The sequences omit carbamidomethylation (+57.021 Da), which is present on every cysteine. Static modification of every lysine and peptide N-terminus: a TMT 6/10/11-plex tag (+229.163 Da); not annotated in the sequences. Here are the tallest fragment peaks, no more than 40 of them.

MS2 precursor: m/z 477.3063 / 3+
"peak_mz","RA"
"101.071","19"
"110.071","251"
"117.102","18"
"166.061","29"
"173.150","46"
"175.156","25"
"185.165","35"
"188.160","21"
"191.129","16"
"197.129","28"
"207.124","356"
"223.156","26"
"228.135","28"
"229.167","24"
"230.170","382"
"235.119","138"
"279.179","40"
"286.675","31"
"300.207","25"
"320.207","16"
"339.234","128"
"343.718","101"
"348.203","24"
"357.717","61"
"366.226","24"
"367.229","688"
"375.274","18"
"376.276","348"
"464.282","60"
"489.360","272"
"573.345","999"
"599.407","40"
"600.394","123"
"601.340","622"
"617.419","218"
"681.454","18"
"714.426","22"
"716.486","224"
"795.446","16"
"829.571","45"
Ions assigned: 376.276 [y1] | 489.360 [y2] | 617.419 [y3] | 716.486 [y4] | 829.571 [y5] | 367.229 [b1] | 464.282 [b2] | 601.340 [b3] | 714.426 [b4] | 357.717 [b4++] | 599.407 [y3-H2O] | 600.394 [y3-NH3] | 339.234 [a1] | 573.345 [a3] | 207.124 [internal PH-CO] | 228.135 [internal VQ] | 235.119 [internal PH] | 348.203 [internal PHI] | 101.071 [Q immonium] | 110.071 [H immonium] | 230.170 [whole tag]
Interpretation: HPHIVQLK
Chance of being right: 99%
Monoisotopic mass: 1428.8971 Da
Precursor mass error: -0.0 ppm
Backbone bonds with an ion: 7 of 7
Neutral mass: 1428.897 Da
Residues whose order the peaks leave open: none

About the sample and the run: The sample originates from Homo sapiens. Protein digestion was performed with trypsin.